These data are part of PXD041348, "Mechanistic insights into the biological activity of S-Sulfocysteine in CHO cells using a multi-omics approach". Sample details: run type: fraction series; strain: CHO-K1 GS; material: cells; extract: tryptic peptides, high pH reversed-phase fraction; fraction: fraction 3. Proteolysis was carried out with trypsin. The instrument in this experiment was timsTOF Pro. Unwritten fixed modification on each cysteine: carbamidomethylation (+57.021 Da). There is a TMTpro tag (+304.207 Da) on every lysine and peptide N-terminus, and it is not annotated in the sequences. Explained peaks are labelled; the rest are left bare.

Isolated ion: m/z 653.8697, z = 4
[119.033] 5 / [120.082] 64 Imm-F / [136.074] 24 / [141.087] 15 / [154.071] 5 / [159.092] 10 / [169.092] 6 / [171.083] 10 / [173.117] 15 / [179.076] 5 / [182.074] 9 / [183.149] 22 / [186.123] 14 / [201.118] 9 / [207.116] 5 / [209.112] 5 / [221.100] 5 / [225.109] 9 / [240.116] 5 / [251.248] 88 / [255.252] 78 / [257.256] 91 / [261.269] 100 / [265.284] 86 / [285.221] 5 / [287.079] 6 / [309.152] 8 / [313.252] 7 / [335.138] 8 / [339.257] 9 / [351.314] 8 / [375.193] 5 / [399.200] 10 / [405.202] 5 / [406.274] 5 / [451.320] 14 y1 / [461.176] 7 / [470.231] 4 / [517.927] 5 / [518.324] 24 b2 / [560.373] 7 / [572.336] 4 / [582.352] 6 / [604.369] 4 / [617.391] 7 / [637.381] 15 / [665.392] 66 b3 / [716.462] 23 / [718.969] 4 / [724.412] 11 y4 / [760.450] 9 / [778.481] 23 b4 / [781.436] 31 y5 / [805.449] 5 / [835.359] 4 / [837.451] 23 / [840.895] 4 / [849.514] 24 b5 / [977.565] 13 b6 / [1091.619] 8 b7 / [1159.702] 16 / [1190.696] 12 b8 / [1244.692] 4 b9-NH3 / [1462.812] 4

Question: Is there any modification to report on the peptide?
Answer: No, none to report.

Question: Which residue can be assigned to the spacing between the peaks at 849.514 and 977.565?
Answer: The separation is 128.051, consistent with glutamine (Q) at residue mass 128.059.

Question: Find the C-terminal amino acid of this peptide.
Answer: K, that is, lysine.

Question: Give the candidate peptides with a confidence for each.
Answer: NVFIAQNVASLQELGGSEK (prob. 98%)

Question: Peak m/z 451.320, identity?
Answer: That peak, m/z 451.320, is y1: the last residue (K), charge 1+.

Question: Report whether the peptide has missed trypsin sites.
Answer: No missed sites.